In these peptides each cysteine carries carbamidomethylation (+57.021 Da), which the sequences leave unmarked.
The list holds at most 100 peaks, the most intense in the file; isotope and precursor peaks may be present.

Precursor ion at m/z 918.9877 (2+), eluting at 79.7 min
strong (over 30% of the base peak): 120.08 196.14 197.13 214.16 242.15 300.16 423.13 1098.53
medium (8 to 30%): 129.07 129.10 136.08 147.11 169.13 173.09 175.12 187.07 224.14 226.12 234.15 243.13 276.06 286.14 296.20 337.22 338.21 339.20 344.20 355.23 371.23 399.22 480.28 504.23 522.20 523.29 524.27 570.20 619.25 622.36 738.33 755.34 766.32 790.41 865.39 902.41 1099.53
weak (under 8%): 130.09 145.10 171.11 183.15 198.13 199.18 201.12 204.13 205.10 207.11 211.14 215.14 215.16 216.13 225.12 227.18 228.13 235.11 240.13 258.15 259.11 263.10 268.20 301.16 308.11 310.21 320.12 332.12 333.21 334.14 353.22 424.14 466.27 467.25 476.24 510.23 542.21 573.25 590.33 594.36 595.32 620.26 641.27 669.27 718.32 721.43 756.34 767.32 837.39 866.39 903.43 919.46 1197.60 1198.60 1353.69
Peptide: QILEGVVPVFCDFVSK (high)
Chemical formula: C85H133N19O24S
Backbone bonds with an ion: 11 of 15
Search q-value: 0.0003
Species: Treponema denticola
Measured neutral mass: 1835.961 Da
Residues the ladder does not order: Q1-I2, G5-V6, P8-V9, C11-D12
Fragment ions: 214.16 -> a2; 120.08 -> imm F; 242.15 -> b2; 423.13 -> FCD internal; 300.16 -> LEG internal; 1098.53 -> y9; 129.10 -> y1-H2O; 619.25 -> PVFCD internal; 224.14 -> b2-H2O; 338.21 -> b3-NH3; 1099.53 -> y9+i; 234.15 -> y2; 766.32 -> PVFCDF internal; 480.28 -> y4; 902.41 -> y7; 344.20 -> PVF internal; 337.22 -> b3-H2O; 355.23 -> b3; 147.11 -> y1; 524.27 -> b5-NH3; 755.34 -> y6; 286.14 -> EGV internal; 622.36 -> b6-H2O; 399.22 -> LEGV internal; 504.23 -> PVFC internal; 522.20 -> VFCD internal; 570.20 -> FCDF internal; 523.29 -> b5-H2O; 296.20 -> VVP internal; 466.27 -> b4-H2O; 215.16 -> a2+i; 1197.60 -> y10; 620.26 -> PVFCD internal+i; 225.12 -> b2-NH3; 721.43 -> b7-H2O; 467.25 -> b4-NH3; 130.09 -> y1-NH3; 333.21 -> y3; 767.32 -> PVFCDF internal+i; 1198.60 -> y10+i; 424.14 -> FCD internal+i; 353.22 -> GVVP internal; 301.16 -> LEG internal+i; 756.34 -> y6+i; 216.13 -> y2-H2O; 1353.69 -> y12

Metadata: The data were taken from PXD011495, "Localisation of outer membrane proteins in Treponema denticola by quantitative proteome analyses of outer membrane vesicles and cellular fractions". The sample material stems from Treponema denticola ATCC 35405. Conditions of this sample: strain: ATCC 35405. Enzyme used for proteolysis: trypsin. Fragmentation by HCD; spectra measured on Q Exactive.